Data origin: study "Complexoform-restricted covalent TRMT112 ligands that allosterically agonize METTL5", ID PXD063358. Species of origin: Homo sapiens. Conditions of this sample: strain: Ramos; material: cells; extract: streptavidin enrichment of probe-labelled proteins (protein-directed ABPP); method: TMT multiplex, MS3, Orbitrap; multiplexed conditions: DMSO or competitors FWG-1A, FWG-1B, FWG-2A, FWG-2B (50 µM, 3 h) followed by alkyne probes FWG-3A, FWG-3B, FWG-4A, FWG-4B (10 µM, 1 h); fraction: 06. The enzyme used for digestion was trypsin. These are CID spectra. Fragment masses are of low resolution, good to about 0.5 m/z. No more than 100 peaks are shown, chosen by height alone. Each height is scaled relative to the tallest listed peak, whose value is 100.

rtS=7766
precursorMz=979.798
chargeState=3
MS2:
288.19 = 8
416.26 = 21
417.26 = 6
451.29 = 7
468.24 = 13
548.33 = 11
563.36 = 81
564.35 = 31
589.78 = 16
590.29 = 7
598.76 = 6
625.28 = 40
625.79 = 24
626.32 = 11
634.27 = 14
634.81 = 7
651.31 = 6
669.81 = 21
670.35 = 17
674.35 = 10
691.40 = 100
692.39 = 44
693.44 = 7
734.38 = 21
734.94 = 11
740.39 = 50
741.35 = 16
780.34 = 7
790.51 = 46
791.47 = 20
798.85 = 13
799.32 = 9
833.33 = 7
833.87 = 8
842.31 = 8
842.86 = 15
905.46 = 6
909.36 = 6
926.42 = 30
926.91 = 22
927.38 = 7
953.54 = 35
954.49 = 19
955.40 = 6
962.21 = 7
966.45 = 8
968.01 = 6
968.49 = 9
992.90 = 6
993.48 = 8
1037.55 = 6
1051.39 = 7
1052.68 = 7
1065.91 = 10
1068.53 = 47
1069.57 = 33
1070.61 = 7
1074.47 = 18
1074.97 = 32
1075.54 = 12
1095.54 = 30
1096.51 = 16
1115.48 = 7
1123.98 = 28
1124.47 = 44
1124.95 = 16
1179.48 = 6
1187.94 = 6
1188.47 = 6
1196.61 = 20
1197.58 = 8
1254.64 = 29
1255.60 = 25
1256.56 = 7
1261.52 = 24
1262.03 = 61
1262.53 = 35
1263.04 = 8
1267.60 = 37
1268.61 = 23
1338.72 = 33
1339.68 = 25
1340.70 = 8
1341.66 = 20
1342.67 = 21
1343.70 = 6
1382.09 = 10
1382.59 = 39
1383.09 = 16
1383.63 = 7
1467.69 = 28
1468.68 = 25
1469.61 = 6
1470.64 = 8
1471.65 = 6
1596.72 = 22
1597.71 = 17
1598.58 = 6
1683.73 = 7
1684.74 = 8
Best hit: [+304.2071]-YGTNPEETAAEESWDYVQFQLR
Probability correct: 0.99
Other contenders: none
Chemical formula: C125[13C]7H190N30[15N]2O44 | Explained intensity: 71% | Backbone bonds with an ion: 18 of 21 | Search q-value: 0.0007 | Protein match: Leukocyte antigen CD37 (CD37, P11049) | Residues: 130-151 | Taxon: Homo sapiens | Order not shown by the fragments: G2-N4, P5-E6
Fragment ions:
y(2) 288.19
y(3) 416.26
y(3) 13C 417.26
b(1) 468.24
b(7)++ 548.33
y(4) 563.36
y(4) 13C 564.35
b(9)++ 634.27
b(10)++ 669.81
y(5)-NH3 674.35
y(5) 691.40
y(5) 13C 692.39
b(11)++ 734.38
b(4) 740.39
b(4) 13C 741.35
y(6) 790.51
y(6) 13C 791.47
b(12)++ 798.85
b(13)-H2O++ 833.33
b(13)++ 842.86
b(14)-H2O++ 926.42
y(7) 953.54
y(7) 13C 954.49
b(6) 966.45
b(15)++ 992.90
y(8) 1068.53
y(8) 13C 1069.57
b(16)++ 1074.97
b(7) 1095.54
b(7) 13C 1096.51
b(17)++ 1124.47
b(8) 1196.61
b(8) 13C 1197.58
y(9) 1254.64
y(9) 13C 1255.60
b(19)++ 1262.03
b(9) 1267.60
b(9) 13C 1268.61
b(10) 1338.72
b(10) 13C 1339.68
y(10) 1341.66
y(10) 13C 1342.67
b(21)++ 1382.59
b(11) 1467.69
b(11) 13C 1468.68
y(11) 1470.64
y(11) 13C 1471.65
b(12) 1596.72
b(12) 13C 1597.71
b(13) 1683.73
b(13) 13C 1684.74